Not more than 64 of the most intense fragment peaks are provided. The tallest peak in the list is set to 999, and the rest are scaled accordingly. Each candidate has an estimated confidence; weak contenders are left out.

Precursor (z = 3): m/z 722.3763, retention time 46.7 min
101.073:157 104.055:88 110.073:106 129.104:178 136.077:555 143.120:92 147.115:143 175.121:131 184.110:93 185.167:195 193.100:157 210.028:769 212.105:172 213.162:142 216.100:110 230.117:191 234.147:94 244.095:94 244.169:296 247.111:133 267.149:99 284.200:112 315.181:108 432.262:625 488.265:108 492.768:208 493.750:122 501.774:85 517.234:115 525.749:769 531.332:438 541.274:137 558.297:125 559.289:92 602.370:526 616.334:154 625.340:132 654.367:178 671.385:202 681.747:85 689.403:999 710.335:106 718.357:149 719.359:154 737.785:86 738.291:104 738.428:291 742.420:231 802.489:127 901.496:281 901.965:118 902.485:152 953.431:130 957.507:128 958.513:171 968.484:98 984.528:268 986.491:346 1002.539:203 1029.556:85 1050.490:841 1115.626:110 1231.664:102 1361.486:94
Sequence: DGQKPVLYTLPNESEM[Oxidation]LSK, probability 0.90
PTMs: oxidation on M16
Formula: C94H153N23O33S
Intensity explained: 37%
Bonds covered: 8 of 18
Measured neutral mass: 2164.107 Da
Order not fixed by the main ion series: D1-V6, N12-L17
Annotation:
101.073	Imm-Q
104.055	Imm-M
129.104	y1-H2O
136.077	Imm-Y
147.115	y1
234.147	y2
492.768	b9-H2O++
493.750	y9-CH4SO++
501.774	b9++
517.234	y9-NH3++
525.749	y9++
625.340	b6
738.428	b7
901.496	b8
953.431	y8
984.528	b9-H2O
986.491	y9-CH4SO
1002.539	b9
1050.490	y9
1115.626	b10
Probable second peptide in the scan: AGTMTTVHAYTASQALQDAPK, charge 3, m/z 721.36; its peaks: b3 230.117, y2 244.169, y5 558.297, y6 671.385, y7 742.420, y9 957.507

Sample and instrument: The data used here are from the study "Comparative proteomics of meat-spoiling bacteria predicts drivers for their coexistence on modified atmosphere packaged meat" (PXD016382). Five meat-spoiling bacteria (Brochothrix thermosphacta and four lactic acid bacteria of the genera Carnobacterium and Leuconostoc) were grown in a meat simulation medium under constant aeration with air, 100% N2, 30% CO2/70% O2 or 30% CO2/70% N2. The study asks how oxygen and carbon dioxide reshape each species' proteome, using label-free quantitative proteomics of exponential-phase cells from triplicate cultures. Conditions of this sample: material: bacterial cells; medium: meat simulation medium; time: exponential growth phase. The proteins underwent trypsin digestion. Data were collected with HCD fragmentation on Q Exactive HF-X.